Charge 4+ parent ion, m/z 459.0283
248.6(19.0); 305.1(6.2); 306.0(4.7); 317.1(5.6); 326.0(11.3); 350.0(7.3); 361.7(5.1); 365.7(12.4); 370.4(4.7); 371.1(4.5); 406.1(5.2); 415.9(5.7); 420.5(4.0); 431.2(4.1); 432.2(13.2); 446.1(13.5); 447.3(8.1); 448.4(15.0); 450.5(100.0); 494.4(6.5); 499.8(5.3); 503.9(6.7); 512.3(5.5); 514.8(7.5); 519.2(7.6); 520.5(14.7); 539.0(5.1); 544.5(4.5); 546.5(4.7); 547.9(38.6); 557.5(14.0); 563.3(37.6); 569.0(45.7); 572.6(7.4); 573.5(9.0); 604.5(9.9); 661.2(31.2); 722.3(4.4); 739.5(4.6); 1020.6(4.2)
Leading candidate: KIRDILAQVKQQHQK (very strong, 99%)
Formula: C80H141N27O22
Error: +5.3 ppm
Bond coverage: 9 of 14
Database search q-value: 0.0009
Protein: Insulin-like growth factor 2 mRNA-binding protein 1 (IGF2BP1, Q9NZI8)
Protein positions: 552-566
Observed mass: 1832.084 Da
Order not fixed by the main ion series: I2-D4, V9-Q11, Q12-H13
Explained peaks: 365.7 = y9+++, 406.1 = b7++, 432.2 = b11+++, 448.4 = y7++, 512.3 = y8++, 520.5 = b13+++, 547.9 = y9++, 563.3 = b14+++, 569.0 = y14+++, 604.5 = y10++, 661.2 = y11++, 739.5 = b6, 1020.6 = b9-NH3

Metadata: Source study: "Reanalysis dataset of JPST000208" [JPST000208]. Sample species: Homo sapiens. The sample: material: cultured cells; health: colorectal cancer; mixed cell lines: SW480 (non-metastatic) and SW620 (metastatic). Digestion of the proteins employed trypsin. Acquisition instrument: LTQ Orbitrap Velos. Fragment m/z values are accurate only to about 0.5.